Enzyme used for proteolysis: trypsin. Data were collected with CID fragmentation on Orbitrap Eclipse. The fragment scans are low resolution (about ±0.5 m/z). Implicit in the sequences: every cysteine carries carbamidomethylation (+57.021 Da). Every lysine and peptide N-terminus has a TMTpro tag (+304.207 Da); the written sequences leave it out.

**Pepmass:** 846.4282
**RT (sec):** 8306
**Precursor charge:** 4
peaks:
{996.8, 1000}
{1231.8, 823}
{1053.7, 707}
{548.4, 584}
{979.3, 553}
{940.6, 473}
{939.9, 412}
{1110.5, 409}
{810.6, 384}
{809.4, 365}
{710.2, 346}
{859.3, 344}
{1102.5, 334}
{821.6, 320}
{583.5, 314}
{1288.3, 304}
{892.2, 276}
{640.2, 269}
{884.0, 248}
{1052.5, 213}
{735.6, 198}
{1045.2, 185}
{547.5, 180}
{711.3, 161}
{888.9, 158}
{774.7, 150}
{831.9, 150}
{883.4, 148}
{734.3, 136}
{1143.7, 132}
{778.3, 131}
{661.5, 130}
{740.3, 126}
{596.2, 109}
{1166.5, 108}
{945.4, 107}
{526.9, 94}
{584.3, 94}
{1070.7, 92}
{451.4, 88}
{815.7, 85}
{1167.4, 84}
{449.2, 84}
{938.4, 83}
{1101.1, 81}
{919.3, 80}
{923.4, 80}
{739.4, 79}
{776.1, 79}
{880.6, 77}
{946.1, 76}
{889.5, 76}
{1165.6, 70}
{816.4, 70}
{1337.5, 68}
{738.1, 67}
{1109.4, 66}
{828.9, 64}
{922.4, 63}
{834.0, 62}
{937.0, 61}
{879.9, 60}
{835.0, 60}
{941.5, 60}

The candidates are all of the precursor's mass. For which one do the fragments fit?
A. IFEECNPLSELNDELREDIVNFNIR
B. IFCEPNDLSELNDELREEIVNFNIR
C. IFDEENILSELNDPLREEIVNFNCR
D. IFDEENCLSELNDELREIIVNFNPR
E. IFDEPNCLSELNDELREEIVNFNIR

The answer is C.

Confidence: 0.99
Assigned peaks:
y3	449.2
y4	596.2
y5	710.2
y5 M+1	711.3
y18(3+)	740.3
y6 or b4	809.4
y14(2+)	888.9
b13(2+)	919.3
y7	922.4
b5	938.4
y15(2+)	945.4
b6	1052.5
b16(2+)	1102.5
y18(2+)	1109.4
b7	1165.6
b17(2+) or y19(2+)	1166.5